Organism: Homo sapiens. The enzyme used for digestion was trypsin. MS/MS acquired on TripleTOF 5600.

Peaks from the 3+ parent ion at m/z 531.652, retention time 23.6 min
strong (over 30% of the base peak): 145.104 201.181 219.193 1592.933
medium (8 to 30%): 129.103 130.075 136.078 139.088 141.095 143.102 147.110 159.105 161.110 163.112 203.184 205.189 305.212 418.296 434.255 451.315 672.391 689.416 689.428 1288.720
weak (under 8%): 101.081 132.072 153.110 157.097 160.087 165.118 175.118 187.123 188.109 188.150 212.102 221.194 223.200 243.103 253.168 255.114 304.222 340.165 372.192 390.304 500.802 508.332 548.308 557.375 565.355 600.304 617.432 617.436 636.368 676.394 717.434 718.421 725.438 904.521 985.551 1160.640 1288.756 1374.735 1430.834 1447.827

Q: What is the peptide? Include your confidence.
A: (+304.21)-IRDPNQGGK(+304.21) (99%)

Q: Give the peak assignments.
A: 305.212 intact tag, 390.304 a1, 418.296 b1, 451.315 y1, 508.332 y2, 557.375 b2-17, 565.355 y3, 672.391 b3-17, 676.394 y4-17, 689.428 b3, 904.521 y6, 1592.933 parent

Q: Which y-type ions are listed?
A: y1, y2, y3 and y6.

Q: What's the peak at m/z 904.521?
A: mz=904.521; ion=y6; description=the last 6 residues (PNQGGK), charge 1+